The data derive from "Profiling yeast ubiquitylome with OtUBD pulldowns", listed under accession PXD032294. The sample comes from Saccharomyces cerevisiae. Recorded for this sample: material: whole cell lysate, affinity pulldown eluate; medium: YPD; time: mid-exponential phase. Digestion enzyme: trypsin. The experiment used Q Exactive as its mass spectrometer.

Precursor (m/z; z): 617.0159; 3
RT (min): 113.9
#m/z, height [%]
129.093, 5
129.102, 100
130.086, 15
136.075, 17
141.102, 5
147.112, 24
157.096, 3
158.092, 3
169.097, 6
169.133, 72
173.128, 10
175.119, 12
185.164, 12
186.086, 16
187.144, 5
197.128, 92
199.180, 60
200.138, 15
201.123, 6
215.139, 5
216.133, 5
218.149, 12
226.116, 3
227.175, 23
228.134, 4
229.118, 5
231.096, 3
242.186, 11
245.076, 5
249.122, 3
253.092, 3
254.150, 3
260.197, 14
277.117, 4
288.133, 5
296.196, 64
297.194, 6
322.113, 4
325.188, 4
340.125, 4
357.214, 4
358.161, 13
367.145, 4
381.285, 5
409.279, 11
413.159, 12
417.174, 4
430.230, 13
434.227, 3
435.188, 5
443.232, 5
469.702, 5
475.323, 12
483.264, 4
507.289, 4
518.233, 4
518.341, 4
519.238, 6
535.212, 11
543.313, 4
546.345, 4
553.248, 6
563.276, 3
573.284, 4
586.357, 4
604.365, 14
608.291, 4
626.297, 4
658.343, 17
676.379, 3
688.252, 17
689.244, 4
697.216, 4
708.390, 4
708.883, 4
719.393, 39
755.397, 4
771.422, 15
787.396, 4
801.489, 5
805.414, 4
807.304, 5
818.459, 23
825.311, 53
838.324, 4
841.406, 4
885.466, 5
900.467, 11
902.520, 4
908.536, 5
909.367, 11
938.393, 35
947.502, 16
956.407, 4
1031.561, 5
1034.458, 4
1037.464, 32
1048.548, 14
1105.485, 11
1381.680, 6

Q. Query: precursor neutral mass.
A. It comes to 1848.026 Da, via (m/z − 1.00728) × 3.

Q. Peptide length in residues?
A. The peptide is 16 residues long.

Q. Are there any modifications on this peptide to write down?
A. No.

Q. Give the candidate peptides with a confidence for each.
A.
  IILKDFATEVDESKLK: almost certain

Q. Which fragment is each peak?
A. y1-H2O (129.102) | y1-NH3 (130.086) | y1 (147.112) | a2 (199.180) | b2 (227.175) | y2-H2O (242.186) | y2 (260.197) | b6-NH3²⁺ (357.214) | internal DFAT (435.188) | y4 (475.323) | b9-H2O²⁺ (507.289) | y5-H2O (586.357) | y5 (604.365) | y6 (719.393) | y13²⁺ (755.397) | b7 (801.489) | y7 (818.459) | y8 (947.502) | y9 (1048.548) | y12 (1381.680)

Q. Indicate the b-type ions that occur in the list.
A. b2 and b7.